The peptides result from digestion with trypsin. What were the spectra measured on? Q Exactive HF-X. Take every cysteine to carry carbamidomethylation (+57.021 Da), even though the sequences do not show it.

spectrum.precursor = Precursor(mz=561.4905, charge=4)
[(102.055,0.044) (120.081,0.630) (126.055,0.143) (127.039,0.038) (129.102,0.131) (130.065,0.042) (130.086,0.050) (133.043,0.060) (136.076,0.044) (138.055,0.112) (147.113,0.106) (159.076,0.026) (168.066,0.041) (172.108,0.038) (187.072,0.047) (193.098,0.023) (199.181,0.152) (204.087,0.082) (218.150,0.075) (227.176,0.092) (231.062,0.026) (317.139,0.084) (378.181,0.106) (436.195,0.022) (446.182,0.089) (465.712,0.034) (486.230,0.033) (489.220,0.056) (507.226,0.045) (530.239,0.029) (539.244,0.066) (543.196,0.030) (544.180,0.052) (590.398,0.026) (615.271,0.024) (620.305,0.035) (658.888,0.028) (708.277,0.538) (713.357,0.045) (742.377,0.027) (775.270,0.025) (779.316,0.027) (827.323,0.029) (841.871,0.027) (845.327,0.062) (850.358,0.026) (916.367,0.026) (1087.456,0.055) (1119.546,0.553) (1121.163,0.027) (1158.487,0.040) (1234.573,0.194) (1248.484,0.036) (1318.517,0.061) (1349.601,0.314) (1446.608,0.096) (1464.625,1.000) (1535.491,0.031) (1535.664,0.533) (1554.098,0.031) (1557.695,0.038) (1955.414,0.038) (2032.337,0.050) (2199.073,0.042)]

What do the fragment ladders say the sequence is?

Precursor record: m/z 561.4905 | charge 4+ | neutral mass 2241.933 Da.

y series, read from the C-terminus, beginning at water plus a proton (19.018):
y1 147.113: +128.095 = K
y2 218.150: +71.037 = A
y3 378.181: +160.031 = C(+57.02)
y4 507.226: +129.045 = E
y5 620.305: +113.079 = L/I
y7 850.358: +230.053 = tentatively D + D
y9 1119.546: +269.188 = a mass that would fit L/I + R
y10 1234.573: +115.027 = D
y11 1349.601: +115.028 = D
y12 1464.625: +115.024 = D
y13 1535.664: +71.039 = A
MH+ exceeds the last y ion by 707.28, corresponding to residues not identified by this step

b ladder, read from the N-terminal end, beginning with a proton (1.007):
b2 317.139: +316.132 = a mass that would fit C(+57.02) + R
b3 446.182: +129.043 = E
b5 708.277: +262.095 = a mass that would fit D + F, or M + M
b6 779.316: +71.039 = A

So far the sequence reads [gap 316.132]E[gap 262.095]ADDD[gap 269.188][gap 230.053]LECAK, with masses in place of the unread parts. Any L could be I.

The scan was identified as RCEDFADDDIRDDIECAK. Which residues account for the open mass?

The gap of 316.132 is RC(cam), calculated 316.132.
The gap of 262.095 is DF, calculated 262.095.
The gap of 269.188 is IR, calculated 269.185.
The gap of 230.053 is DD, calculated 230.054.
Its calculated mass is 2241.927 Da, and the precursor gives 2241.933.

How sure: secure
Ion assignments:
147.113,y1
218.150,y2
378.181,y3
507.226,y4
620.305,y5
850.358,y7
1119.546,y9
1234.573,y10
1349.601,y11
1464.625,y12
1535.664,y13
841.871,y14++
317.139,b2
159.076,b2++
446.182,b3
708.277,b5
779.316,b6
129.102,y1-H2O
130.086,y1-NH3
1446.608,y12-H2O
543.196,b4-H2O
544.180,b4-NH3
187.072,internal AD
231.062,internal DD
102.055,E immonium
120.081,F immonium
133.043,C(cam) immonium